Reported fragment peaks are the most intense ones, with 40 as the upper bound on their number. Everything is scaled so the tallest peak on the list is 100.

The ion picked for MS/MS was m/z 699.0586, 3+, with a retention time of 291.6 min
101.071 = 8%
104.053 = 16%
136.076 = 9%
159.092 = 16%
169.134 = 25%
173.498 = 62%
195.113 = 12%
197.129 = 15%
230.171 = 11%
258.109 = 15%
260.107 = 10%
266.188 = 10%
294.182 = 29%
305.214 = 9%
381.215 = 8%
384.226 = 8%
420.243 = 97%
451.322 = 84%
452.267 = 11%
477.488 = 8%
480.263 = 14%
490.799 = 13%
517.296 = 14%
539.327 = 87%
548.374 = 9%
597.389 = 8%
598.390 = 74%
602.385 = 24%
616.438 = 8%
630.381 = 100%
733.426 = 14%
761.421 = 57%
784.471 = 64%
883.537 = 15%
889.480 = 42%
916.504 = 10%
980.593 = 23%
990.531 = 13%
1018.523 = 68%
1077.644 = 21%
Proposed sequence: [TMTpro]-DPLMQEPPVWFK[TMTpro] - 99%
Mods: a TMTpro tag on the N-terminus and a TMTpro tag on K12 | Molecular formula: C87[13C]14H153N17[15N]4O24S | Calculated monoisotopic mass: 2094.1469 Da | Share of listed intensity explained: 86% | Backbone bonds with an ion: 11 of 11 | From protein: Sigma intracellular receptor 2 (Tmem97, Q8VD00) | Location: 56-67 | Protein's organism: Mus musculus | Neutral mass: 2094.154 Da | Residues whose order the peaks leave open: none
Annotation:
m/z 101.07: imm Q
m/z 104.05: imm M
m/z 159.09: imm W
m/z 169.13: int. PV-CO
m/z 195.11: int. PP
m/z 197.13: int. PV
m/z 258.11: int. QE
m/z 260.11: int. MQ
m/z 294.18: int. PPV
m/z 305.21: intact tag
m/z 384.23: y3-NH3++
m/z 420.24: b1+
m/z 451.32: y1+
m/z 480.26: int. PPVW
m/z 490.80: y5++
m/z 517.30: b2+
m/z 539.33: y6++
m/z 598.39: y2+
m/z 602.39: a3+
m/z 630.38: b3+
m/z 733.43: a4+
m/z 761.42: b4+
m/z 784.47: y3+
m/z 883.54: y4+
m/z 889.48: b5+
m/z 980.59: y5+
m/z 990.53: a6+
m/z 1018.52: b6+
m/z 1077.64: y6+

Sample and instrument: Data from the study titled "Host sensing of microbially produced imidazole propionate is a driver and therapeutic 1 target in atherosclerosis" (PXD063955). The sample under study is from Mus musculus. Proteolysis was carried out with trypsin. Instrument and fragmentation method: Orbitrap Fusion, HCD.